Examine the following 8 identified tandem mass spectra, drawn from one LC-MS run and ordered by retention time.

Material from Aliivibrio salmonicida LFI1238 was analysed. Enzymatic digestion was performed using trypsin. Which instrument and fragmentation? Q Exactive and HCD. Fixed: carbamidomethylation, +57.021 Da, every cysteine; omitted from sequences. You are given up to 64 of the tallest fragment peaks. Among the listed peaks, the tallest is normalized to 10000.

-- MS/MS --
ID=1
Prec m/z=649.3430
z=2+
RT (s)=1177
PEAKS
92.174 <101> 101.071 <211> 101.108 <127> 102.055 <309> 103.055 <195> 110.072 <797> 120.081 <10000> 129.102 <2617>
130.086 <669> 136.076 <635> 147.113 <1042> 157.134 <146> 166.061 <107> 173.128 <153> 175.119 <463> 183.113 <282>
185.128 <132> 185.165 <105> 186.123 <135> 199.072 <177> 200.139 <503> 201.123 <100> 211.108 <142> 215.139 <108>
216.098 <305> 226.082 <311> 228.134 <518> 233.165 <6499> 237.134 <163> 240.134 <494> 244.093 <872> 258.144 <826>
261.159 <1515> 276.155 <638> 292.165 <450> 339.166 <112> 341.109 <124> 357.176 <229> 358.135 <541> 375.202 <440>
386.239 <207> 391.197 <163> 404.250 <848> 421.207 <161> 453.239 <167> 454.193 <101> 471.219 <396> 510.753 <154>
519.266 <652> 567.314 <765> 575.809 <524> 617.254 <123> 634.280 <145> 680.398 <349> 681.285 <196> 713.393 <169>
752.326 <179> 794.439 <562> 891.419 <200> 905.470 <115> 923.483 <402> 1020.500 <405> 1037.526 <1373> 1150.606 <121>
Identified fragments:
mz,ion
147.113,y1
276.155,y2
404.250,y3
567.314,y4
680.398,y5
794.439,y6
923.483,y7
1037.526,y8
519.266,y8(2+)
1150.606,y9
575.809,y9(2+)
261.159,b2
375.202,b3
129.102,y1-H2O
130.086,y1-NH3
258.144,y2-H2O
386.239,y3-H2O
905.470,y7-H2O
453.239,y7-H2O(2+)
1020.500,y8-NH3
510.753,y8-NH3(2+)
233.165,a2
200.139,int LN-CO
216.098,int NE-CO
226.082,int NE-H2O
228.134,int LN
244.093,int NE
292.165,int YK
339.166,int LNE-H2O
357.176,int LNE
358.135,int NEN
391.197,int NLY
421.207,int YKE
471.219,int LNEN
101.108,K immonium
102.055,E immonium
120.081,F immonium
136.076,Y immonium
Peptide call: FLNENLYKEK
Estimated confidence: 0.99
Also possible: n/a

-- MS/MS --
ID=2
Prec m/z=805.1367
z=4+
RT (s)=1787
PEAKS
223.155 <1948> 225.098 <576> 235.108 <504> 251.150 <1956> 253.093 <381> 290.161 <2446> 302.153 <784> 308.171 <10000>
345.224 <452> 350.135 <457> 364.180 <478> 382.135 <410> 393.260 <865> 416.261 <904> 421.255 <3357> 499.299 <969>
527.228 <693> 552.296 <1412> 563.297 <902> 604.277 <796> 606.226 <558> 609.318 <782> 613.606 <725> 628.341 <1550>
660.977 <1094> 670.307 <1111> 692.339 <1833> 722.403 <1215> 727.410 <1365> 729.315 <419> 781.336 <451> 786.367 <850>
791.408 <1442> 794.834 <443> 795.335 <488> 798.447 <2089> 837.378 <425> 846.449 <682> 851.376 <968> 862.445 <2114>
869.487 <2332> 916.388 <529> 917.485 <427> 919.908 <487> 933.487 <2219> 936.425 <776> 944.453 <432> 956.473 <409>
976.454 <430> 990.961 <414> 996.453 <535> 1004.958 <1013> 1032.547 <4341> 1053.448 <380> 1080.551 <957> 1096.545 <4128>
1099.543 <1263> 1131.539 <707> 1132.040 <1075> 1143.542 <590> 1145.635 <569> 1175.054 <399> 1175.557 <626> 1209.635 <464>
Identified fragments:
mz,ion
345.224,y3
416.261,y4
563.297,y5
692.339,y6
791.408,y7
862.445,y8
933.487,y9
1096.545,y10
1209.635,y11
976.454,y17(2+)
1131.539,y21(2+)
1175.054,y22(2+)
308.171,b3
421.255,b4
552.296,b5
609.318,b6
722.403,b7
956.473,b9
936.425,b18(2+)
1004.958,b19(2+)
670.307,b19(3+)
499.299,y5-CH4SO
628.341,y6-CH4SO
727.410,y7-CH4SO
798.447,y8-CH4SO
869.487,y9-CH4SO
1032.547,y10-CH4SO
1145.635,y11-CH4SO
944.453,y17-CH4SO(2+)
1099.543,y21-CH4SO(2+)
290.161,b3-H2O
393.260,a4
223.155,int HI-CO
225.098,int HS
235.108,int YA
251.150,int HI
253.093,int DH
302.153,int IMG
382.135,int HED
1132.040,y21(2+) 13C
1175.557,y22(2+) 13C
Peptide call: AVHIMGLM[+15.9949]SPGGVHSHEDHIYAAVEM[+15.9949]AAVR
Estimated confidence: 0.99
Also possible: n/a

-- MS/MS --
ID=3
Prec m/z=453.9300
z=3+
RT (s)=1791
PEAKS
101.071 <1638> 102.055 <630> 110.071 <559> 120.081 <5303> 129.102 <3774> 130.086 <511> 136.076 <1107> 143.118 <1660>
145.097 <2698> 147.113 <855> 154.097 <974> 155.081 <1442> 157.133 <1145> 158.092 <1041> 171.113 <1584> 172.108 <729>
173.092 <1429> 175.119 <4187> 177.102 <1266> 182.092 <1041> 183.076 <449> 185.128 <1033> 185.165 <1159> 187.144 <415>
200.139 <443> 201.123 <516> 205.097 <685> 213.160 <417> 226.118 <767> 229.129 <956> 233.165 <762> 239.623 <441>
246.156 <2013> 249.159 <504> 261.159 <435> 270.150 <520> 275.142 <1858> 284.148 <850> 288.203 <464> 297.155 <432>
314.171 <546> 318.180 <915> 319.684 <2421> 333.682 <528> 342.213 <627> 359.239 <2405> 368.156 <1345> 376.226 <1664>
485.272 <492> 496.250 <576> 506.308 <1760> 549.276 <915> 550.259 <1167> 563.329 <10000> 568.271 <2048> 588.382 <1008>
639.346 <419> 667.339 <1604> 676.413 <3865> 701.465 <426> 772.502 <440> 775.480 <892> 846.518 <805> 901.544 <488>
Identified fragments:
mz,ion
175.119,y1
246.156,y2
359.239,y3
506.308,y4
563.329,y5
676.413,y6
775.480,y7
846.518,y8
158.092,y1-NH3
229.129,y2-NH3
342.213,y3-NH3
182.092,b2-H2O
183.076,b2-NH3
368.156,b4-H2O
496.250,b5-H2O
568.271,b6-NH3
284.148,b6-H2O(2+)
667.339,b7-NH3
333.682,b7-H2O(2+)
101.071,a1
172.108,a2
143.118,int AV-CO
157.133,int LA-CO
171.113,int AV
177.102,int GF-CO
185.128,int LA
185.165,int VI-CO
200.139,int KA
205.097,int GF
213.160,int VI
233.165,int FL-CO
261.159,int FL
318.180,int IGF
120.081,F immonium
Peptide call: QAADKAVIGFLAR
Estimated confidence: 0.99
Also possible: n/a
Probable second peptide in the scan: TAVALEAITAIRK (3+), giving y1 147.113, b2 173.092, y5 588.382, y6 701.465, y7 772.502, y8 901.544

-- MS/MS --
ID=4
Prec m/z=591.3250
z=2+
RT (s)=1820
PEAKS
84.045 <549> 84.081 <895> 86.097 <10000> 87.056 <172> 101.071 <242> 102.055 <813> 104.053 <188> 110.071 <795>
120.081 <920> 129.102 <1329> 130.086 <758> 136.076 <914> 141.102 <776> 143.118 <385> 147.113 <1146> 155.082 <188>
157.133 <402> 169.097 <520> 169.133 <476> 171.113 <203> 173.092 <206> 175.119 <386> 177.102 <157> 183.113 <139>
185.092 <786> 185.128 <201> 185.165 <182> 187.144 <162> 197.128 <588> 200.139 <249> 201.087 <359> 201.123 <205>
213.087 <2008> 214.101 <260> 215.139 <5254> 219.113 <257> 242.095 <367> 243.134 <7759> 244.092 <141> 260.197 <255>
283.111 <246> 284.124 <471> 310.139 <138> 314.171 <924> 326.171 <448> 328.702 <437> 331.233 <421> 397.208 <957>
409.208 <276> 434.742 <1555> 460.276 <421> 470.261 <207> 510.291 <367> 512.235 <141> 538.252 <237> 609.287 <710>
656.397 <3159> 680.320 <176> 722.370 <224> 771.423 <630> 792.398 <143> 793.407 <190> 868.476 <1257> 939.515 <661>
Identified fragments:
mz,ion
147.113,y1
260.197,y2
331.233,y3
460.276,y4
656.397,y6
328.702,y6(2+)
771.423,y7
868.476,y8
434.742,y8(2+)
939.515,y9
470.261,y9(2+)
243.134,b2
314.171,b3
722.370,b7
129.102,y1-H2O
130.086,y1-NH3
215.139,a2
141.102,int AP-CO
157.133,int AI-CO
169.097,int AP
169.133,int PV-CO
173.092,int EA-CO
185.092,int PD-CO
185.128,int AI
197.128,int PV
201.087,int EA
213.087,int PD
284.124,int APD
310.139,int PDP
326.171,int PVE
397.208,int PVEA
409.208,int PDPV
510.291,int PVEAI
538.252,int PDPVE
609.287,int PDPVEA
84.045,E-H2O immonium
84.081,K-NH3 immonium
86.097,L/I immonium
102.055,E immonium
Peptide call: IEAPDPVEAIK
Estimated confidence: 0.99
Also possible: n/a

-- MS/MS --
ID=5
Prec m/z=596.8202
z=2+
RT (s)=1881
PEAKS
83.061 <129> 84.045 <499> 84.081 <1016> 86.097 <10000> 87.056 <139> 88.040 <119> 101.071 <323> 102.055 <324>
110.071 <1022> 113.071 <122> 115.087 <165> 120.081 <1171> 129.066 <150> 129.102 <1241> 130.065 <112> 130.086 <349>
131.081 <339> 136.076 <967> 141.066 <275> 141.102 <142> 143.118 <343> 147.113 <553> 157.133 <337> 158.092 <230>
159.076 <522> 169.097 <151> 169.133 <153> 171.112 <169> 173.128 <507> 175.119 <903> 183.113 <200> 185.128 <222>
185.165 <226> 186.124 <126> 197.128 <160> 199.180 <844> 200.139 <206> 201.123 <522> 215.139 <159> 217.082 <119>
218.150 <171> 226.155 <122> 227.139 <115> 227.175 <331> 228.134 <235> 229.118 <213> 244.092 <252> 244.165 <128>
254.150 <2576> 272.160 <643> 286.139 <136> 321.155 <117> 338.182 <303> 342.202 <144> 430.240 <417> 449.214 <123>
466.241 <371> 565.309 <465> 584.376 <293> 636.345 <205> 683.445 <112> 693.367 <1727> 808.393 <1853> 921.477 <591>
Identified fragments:
mz,ion
175.119,y1
338.182,y2
466.241,y3
565.309,y4
636.345,y5
693.367,y6
808.393,y7
921.477,y8
159.076,b2
272.160,b3
158.092,y1-NH3
321.155,y2-NH3
449.214,y3-NH3
141.066,b2-H2O
254.150,b3-H2O
131.081,a2
244.165,a3
129.066,int GA
143.118,int AV-CO
171.112,int AV
173.128,int SL-CO
183.113,int SL-H2O
199.180,int LL-CO
200.139,int VQ-CO
201.123,int SL
227.175,int LL
228.134,int VQ
229.118,int LD
244.092,int DGA
286.139,int LDG
342.202,int LLD
84.045,Q-NH3 immonium
86.097,L/I immonium
88.040,D immonium
101.071,Q immonium
136.076,Y immonium
Peptide call: ASLLDGAVQYR
Estimated confidence: 0.99
Also possible: n/a

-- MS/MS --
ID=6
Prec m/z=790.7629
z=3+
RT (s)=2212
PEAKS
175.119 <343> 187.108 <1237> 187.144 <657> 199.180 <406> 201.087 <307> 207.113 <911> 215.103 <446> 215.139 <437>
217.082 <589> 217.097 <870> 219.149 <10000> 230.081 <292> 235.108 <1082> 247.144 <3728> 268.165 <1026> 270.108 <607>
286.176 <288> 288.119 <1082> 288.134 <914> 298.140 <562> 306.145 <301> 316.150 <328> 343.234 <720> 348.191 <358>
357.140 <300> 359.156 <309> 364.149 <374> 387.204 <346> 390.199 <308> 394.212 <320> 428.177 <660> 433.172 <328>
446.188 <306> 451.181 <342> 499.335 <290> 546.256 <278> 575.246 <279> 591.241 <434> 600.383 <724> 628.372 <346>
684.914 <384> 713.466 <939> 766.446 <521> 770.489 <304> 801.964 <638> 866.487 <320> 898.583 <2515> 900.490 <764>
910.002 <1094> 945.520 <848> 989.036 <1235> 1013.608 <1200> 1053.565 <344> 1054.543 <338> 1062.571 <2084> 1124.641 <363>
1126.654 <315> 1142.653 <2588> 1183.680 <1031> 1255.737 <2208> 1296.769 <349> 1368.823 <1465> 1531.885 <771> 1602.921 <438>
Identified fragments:
mz,ion
343.234,y3
499.335,y4
600.383,y5
713.466,y6
898.583,y8
1013.608,y9
1142.653,y10
1255.737,y11
628.372,y11(2+)
1368.823,y12
684.914,y12(2+)
1531.885,y13
766.446,y13(2+)
1602.921,y14
801.964,y14(2+)
866.487,y15(2+)
910.002,y16(2+)
945.520,y17(2+)
989.036,y18(2+)
1062.571,y19(2+)
247.144,b2
394.212,b3
1124.641,y10-H2O
1053.565,y19-H2O(2+)
1054.543,b19-NH3(2+)
219.149,a2
187.144,int IT-CO
201.087,int EA
207.113,int FS-CO
215.139,int IT
217.082,int SE
217.097,int FS-H2O
235.108,int FS
270.108,int ASE-H2O
288.119,int ASE
288.134,int FSA-H2O
306.145,int FSA
348.191,int AYL
359.156,int ASEA
364.149,int EAY
451.181,int SEAY
Peptide call: FVFSASEAYLIEDGKITRPVK
Estimated confidence: 0.99
Also possible: n/a

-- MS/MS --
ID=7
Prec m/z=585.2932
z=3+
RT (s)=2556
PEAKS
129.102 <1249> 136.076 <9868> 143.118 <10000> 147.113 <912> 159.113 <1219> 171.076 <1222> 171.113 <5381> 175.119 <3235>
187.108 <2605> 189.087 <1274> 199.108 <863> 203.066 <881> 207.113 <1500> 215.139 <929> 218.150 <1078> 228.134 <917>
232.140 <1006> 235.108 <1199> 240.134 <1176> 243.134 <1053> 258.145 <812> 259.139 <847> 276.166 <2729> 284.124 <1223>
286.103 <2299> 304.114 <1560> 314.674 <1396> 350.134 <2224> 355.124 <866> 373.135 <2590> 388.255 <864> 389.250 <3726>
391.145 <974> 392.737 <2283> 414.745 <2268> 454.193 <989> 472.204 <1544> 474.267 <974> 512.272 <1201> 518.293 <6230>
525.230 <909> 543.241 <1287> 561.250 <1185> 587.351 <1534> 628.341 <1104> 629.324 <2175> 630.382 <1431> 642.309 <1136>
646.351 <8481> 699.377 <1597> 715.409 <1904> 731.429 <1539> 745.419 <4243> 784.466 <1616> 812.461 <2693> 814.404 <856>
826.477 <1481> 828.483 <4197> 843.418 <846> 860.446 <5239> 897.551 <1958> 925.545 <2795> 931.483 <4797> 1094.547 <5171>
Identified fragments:
mz,ion
175.119,y1
276.166,y2
389.250,y3
518.293,y4
646.351,y5
745.419,y6
860.446,y7
931.483,y8
1094.547,y9
171.113,b2
258.145,b3
561.250,b6
259.139,y2-NH3
628.341,y5-H2O
629.324,y5-NH3
314.674,y5-H2O(2+)
843.418,y7-NH3
240.134,b3-H2O
543.241,b6-H2O
642.309,b7-H2O
143.118,a2
171.076,int ST-H2O
189.087,int ST
203.066,int DS
207.113,int YA-CO
215.139,int LT
228.134,int VQ
235.108,int YA
243.134,int EL
286.103,int STD-H2O
304.114,int STD
350.134,int YAD
391.145,int STDS
472.204,int DVQE
136.076,Y immonium
Peptide call: AVSTDSVYADVQELTR
Estimated confidence: 0.99
Also possible: n/a
Probable second peptide in the scan: VSNIRELLPTLEAVAK (3+), giving y1 147.113, b2 187.108, y2 218.150, y4 388.255, y6 630.382, b6 699.377, y7 731.429, b7 812.461, y8 828.483, b8 925.545

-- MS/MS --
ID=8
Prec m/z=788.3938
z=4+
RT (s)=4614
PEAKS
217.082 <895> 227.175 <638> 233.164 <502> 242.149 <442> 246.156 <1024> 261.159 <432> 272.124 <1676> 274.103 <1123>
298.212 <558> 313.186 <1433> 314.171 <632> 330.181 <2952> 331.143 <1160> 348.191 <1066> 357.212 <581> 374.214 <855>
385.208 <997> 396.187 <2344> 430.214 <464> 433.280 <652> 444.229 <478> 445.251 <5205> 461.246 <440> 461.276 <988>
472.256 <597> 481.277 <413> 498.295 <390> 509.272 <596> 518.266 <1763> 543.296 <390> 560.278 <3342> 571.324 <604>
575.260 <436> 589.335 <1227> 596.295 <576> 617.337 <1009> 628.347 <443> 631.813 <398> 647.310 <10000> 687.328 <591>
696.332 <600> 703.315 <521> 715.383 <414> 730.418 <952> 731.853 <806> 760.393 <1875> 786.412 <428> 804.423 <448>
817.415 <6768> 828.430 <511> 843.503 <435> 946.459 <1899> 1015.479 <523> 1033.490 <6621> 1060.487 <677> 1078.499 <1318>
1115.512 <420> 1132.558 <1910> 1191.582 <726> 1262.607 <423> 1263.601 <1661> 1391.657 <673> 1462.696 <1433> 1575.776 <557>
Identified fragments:
mz,ion
246.156,y2
374.214,y3
445.251,y4
560.278,y5
647.310,y6
760.393,y7
817.415,y8
946.459,y9
1033.490,y10
1132.558,y11
1263.601,y12
696.332,y13(2+)
731.853,y14(2+)
348.191,b3
461.276,b4
589.335,b6
804.423,b9
1078.499,b12
1191.582,b13
1391.657,b15
1462.696,b16
1575.776,b17
1015.479,y10-H2O
687.328,y13-H2O(2+)
330.181,b3-H2O
571.324,b6-H2O
628.347,b7-H2O
715.383,b8-H2O
786.412,b9-H2O
1060.487,b12-H2O
433.280,a4
217.082,int SE
227.175,int II
233.164,int FL-CO
242.149,int LGA
261.159,int FL
272.124,int AEA
274.103,int SEG
298.212,int AII
313.186,int IAQ
314.171,int IAE
331.143,int CGI
385.208,int IAEA
430.214,int AQMV
444.229,int IAQM
Peptide call: VTFLGAGSAGCGIAEAIIAQMVSEGISDAQAR
Estimated confidence: 0.99
Also possible: n/a